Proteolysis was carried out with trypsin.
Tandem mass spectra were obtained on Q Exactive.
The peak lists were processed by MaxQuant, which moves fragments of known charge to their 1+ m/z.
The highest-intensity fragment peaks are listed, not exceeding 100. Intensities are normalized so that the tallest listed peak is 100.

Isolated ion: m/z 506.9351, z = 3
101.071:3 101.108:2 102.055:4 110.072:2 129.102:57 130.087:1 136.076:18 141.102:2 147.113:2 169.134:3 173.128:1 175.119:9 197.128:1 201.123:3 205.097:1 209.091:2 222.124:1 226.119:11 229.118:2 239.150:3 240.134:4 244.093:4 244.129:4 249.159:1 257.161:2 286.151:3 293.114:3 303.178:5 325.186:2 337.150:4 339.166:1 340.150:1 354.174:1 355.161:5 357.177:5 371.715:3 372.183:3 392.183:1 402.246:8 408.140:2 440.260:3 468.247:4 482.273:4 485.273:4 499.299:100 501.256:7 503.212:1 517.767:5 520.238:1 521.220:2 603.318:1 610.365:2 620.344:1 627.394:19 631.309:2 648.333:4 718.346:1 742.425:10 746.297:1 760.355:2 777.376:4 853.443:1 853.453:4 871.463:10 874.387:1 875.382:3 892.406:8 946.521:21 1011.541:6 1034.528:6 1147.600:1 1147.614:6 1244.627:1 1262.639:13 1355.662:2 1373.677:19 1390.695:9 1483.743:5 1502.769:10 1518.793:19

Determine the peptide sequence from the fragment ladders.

With a charge of 3+, the precursor at m/z 506.9351 amounts to 1517.783 Da as a neutral molecule.

Beginning at water plus a proton (19.018), read the y ions from the C-terminus:
y1 175.119: +156.101 = R
y2 303.178: +128.059 = Q
y3 402.246: +99.068 = V
y4 499.299: +97.053 = P
y5 627.394: +128.095 = K
y6 742.425: +115.031 = D
y7 871.463: +129.038 = E
y8 1034.528: +163.065 = Y
y9 1147.614: +113.086 = L/I
y10 1262.639: +115.025 = D
y11 1390.695: +128.056 = Q
From the last y ion to the whole peptide (MH+): 128.10 = K

Reading the b ions from the N-terminus, with a proton (1.007) as the start:
b2 257.161: +256.154 = a gap consistent with K + Q
b4 485.273: +228.112 = a gap consistent with D + L/I, or E + V, or M + P
b5 648.333: +163.060 = Y
b6 777.376: +129.043 = E
b7 892.406: +115.030 = D

Spectrum assigned to KQDLYEDKPVQR (calc. 1517.784 Da). Caveat: nothing in these steps tells L from I.

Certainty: 99%
Identified fragments: [(175.119, "y1"), (303.178, "y2"), (402.246, "y3"), (499.299, "y4"), (627.394, "y5"), (742.425, "y6"), (371.715, "y6^2"), (871.463, "y7"), (1034.528, "y8"), (517.767, "y8^2"), (1147.614, "y9"), (1262.639, "y10"), (1390.695, "y11"), (257.161, "b2"), (485.273, "b4"), (648.333, "b5"), (777.376, "b6"), (892.406, "b7"), (286.151, "y2-17"), (482.273, "y4-17"), (610.365, "y5-17"), (853.453, "y7-18"), (1244.627, "y10-18"), (1373.677, "y11-17"), (239.150, "b2-18"), (240.134, "b2-17"), (354.174, "b3-18"), (355.161, "b3-17"), (468.247, "b4-17"), (631.309, "b5-17"), (760.355, "b6-17"), (874.387, "b7-18"), (875.382, "b7-17"), (101.108, "a1"), (620.344, "a5"), (501.256, "precursor-17^3"), (1518.793, "precursor"), (169.134, "int PV-28"), (197.128, "int PV"), (201.123, "int DL-28"), (229.118, "int DL"), (244.093, "int QD"), (244.129, "int DK"), (293.114, "int YE"), (325.186, "int PVQ"), (357.177, "int QDL"), (392.183, "int DLY"), (408.140, "int YED"), (520.238, "int QDLY"), (101.071, "imm(Q)"), (102.055, "imm(E)"), (136.076, "imm(Y)")]